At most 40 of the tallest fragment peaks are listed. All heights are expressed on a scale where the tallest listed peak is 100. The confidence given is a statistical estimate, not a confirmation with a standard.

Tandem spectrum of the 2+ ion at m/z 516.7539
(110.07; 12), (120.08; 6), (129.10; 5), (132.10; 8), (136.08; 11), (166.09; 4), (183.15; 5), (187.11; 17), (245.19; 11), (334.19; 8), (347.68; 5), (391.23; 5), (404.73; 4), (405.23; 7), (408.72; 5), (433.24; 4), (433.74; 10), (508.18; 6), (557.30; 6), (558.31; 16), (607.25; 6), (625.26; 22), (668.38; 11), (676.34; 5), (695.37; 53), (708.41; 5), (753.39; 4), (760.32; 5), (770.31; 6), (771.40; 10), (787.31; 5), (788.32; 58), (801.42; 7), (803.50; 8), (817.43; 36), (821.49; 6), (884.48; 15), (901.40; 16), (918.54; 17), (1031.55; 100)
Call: EHGSDVYLL (fairly high)
Modifications: none
Elemental formula: C46H69N11O16
Error: +0.8 ppm
Explained intensity: 29%
Protein match: General transcription factor II-I repeat domain-containing protein 1 (GTF2IRD1, Q9UHL9)
Protein positions: 120-128
Species: Homo sapiens
Identified fragments: 788.32: b7+, 625.26: b6+, 901.40: b8+, 110.07: imm(H), 136.08: imm(Y), 245.19: y2+, 132.10: y1+, 508.18: b5-H2O+, 607.25: b6-H2O+, 770.31: b7-H2O+, 760.32: a7+

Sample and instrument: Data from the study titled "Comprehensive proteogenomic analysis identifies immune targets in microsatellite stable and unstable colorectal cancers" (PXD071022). The sample under study is from Homo sapiens. Sample details: material: primary tumor tissue (colon); clinical group: colorectal adenocarcinoma; extract: HLA class I peptides (W6/32 immunoprecipitation). Which protease was used? None; the peptides were measured undigested. Spectra from Orbitrap Ascend.